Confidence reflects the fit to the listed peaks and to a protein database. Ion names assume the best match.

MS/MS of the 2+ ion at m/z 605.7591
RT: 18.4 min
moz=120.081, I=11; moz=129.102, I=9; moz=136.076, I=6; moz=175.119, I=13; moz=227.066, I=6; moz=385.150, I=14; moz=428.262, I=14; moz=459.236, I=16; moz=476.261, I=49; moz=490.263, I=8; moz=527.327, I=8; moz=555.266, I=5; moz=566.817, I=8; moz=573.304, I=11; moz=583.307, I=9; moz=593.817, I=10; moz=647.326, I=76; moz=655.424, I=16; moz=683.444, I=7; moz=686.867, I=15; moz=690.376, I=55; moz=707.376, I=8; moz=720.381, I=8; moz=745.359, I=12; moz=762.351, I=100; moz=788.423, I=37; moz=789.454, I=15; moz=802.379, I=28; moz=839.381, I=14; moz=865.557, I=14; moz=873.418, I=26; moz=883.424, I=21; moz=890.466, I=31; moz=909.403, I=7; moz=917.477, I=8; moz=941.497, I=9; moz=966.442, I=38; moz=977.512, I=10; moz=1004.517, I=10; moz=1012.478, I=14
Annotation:
  175.12 y1 +R
  476.26 y4 +PGF
  647.33 y6 +GN
  762.35 y7 +D
  966.44 y9 +GF
  459.24 y4-NH3
  227.07 b2-H2O
  120.08 imm F
Ranked matches:
1. EDGFDGNPGFR (confidence 0.99)
Error: -1.2 ppm
Protein match: DNA sliding clamp PCNA (PPAR00522_LOCUS1929, A0A6U0TM54)
Neutral mass: 1209.504 Da
Order not fixed by the main ion series: E1-D2, G3-F4, G6-N7, P8-F10

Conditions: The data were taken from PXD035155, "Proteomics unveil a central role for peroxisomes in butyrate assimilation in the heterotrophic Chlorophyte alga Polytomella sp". The sample was obtained from Polytomella sp. SAG 198.80. Experimental condition: strain: SAG 198.80; material: cells; medium: HBP medium with butyrate (1 gC/L); time: exponential growth phase. The proteins were cleaved with trypsin. The peptides were measured on Q Exactive HF.